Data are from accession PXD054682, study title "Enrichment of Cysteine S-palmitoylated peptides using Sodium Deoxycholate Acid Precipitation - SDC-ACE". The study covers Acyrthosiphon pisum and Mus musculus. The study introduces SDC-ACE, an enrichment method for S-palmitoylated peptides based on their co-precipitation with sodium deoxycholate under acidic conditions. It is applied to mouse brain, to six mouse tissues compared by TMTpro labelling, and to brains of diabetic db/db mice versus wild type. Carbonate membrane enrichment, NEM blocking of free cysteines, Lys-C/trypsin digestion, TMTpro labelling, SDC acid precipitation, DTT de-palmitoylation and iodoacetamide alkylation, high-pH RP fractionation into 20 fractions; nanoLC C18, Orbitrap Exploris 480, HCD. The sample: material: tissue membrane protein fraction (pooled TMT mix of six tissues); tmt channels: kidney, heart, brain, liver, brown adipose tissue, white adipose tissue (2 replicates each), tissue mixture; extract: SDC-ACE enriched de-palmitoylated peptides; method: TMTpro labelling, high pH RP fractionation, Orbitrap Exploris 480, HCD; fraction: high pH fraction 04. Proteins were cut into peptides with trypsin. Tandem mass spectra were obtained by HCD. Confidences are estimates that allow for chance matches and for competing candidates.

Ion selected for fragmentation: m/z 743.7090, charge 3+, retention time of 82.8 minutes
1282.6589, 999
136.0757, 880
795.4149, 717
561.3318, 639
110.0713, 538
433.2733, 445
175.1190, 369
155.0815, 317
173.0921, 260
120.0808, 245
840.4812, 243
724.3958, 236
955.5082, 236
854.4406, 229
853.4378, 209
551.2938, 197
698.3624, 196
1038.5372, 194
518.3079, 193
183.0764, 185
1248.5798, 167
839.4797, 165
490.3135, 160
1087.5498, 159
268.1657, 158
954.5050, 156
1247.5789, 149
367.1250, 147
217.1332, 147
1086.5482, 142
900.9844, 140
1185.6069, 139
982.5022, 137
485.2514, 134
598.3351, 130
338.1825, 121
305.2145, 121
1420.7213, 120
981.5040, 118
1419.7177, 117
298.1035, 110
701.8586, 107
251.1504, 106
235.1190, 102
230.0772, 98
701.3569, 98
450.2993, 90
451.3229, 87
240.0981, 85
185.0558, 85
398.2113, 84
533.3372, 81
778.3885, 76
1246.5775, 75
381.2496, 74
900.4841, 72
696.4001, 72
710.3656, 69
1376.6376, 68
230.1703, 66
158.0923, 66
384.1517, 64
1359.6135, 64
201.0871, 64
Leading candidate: EADNPGILHPFGSVPFGYGVR
Chance of being right: 99%
Elemental formula: C103H149N27O29
Mass error: +1.7 ppm
Intensity explained: 58%
Bonds covered: 10 of 20
Precursor neutral mass: 2228.105 Da
Stretches of unproven order: E1-A2, D3-N4, P5-L8, G12-V14, G17-V20
Peak labels:
- imm. H, 110.0713
- imm. F, 120.0808
- imm. Y, 136.0757
- int PG, 155.0815
- y1-NH3, 158.0923
- a2, 173.0921
- y1, 175.1190
- b2-H2O, 183.0764
- b2, 201.0871
- int DN, 230.0772
- int HP, 235.1190
- int LH, 251.1504
- int PGI, 268.1657
- b3-H2O, 298.1035
- int PGIL, 381.2496
- int DNPG, 384.1517
- y7++, 398.2113
- int PGILH, 518.3079
- y5, 551.2938
- y6, 698.3624
- y13-H2O++, 701.3569
- y13-H2O++ isotope, 701.8586
- y13++, 710.3656
- y7-NH3, 778.3885
- y7, 795.4149
- y17++, 900.4841
- y17++ isotope, 900.9844
- y10, 1038.5372
- y11, 1185.6069
- y12, 1282.6589
- y13, 1419.7177
- y13 isotope, 1420.7213